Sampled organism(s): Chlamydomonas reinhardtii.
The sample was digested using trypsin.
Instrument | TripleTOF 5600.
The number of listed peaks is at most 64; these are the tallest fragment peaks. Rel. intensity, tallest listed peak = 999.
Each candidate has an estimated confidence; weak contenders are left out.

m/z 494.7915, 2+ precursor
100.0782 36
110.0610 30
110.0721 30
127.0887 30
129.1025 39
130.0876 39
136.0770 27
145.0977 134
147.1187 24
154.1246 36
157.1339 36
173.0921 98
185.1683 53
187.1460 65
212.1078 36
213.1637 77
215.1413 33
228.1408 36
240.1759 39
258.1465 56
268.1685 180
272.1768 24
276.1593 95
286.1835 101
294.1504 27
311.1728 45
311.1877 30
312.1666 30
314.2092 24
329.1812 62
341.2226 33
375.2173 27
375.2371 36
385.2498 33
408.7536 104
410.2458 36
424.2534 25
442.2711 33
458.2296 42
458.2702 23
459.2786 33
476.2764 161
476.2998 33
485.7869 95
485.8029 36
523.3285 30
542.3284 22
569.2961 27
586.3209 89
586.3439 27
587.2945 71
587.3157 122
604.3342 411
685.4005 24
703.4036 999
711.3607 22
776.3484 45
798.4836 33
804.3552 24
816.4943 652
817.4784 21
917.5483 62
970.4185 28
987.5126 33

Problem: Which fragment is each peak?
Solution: 276.1593 y2 +EK, 476.2764 y4 +TV, 604.3342 y5 +Q, 703.4036 y6 +V, 816.4943 y7 +I, 408.7536 y7(2+), 917.5483 y8 +T, 459.2786 y8(2+), 173.0921 b2 +AT, 286.1835 b3 +I, 385.2498 b4 +V, 129.1025 y1-H2O, 130.0876 y1-NH3, 258.1465 y2-H2O, 458.2702 y4-H2O, 586.3209 y5-H2O, 587.3157 y5-NH3, 294.1504 y5-NH3(2+), 685.4005 y6-H2O, 798.4836 y7-H2O, 268.1685 b3-H2O, 145.0977 a2, 485.7869 parent-H2O(2+), 185.1683 internal IV-CO, 187.1460 internal TI-CO, 213.1637 internal IV, 215.1413 internal TI, 314.2092 internal TIV, 341.2226 internal IVQ, 442.2711 internal TIVQ, 458.2296 internal QTVE

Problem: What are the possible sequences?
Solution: ATIVQTVEK
Match confidence: 99%

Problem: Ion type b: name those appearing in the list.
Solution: b2, b3 and b4.